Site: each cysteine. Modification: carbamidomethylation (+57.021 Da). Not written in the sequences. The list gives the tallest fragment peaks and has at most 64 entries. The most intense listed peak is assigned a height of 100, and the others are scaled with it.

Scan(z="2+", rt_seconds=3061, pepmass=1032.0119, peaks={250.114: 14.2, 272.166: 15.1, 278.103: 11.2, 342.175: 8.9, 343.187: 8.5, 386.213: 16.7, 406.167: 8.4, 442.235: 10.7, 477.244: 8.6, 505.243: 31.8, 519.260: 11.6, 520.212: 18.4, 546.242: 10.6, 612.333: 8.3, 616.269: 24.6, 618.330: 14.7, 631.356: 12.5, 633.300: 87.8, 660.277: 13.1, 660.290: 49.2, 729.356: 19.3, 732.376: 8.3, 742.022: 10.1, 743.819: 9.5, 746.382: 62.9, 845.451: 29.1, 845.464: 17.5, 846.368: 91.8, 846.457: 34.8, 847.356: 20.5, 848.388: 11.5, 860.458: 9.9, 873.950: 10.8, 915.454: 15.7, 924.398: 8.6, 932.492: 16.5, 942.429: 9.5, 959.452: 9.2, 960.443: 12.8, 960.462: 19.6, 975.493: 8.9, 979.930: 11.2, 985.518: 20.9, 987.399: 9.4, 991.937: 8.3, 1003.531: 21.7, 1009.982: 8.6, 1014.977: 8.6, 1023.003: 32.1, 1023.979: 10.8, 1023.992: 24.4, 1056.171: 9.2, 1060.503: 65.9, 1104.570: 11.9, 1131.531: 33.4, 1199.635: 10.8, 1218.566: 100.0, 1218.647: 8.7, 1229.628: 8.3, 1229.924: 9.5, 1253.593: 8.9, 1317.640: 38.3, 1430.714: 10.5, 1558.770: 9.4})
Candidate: no reliable match

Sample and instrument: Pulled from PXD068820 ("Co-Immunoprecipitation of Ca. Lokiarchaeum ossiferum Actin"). Derived from Candidatus Lokiarchaeum ossiferum. Recorded for this sample: material: formaldehyde-crosslinked cell lysate; treatment: IgG beads (control); extract: immunoprecipitation, on-bead digest. The sample was digested using trypsin. Instrument of acquisition: timsTOF HT.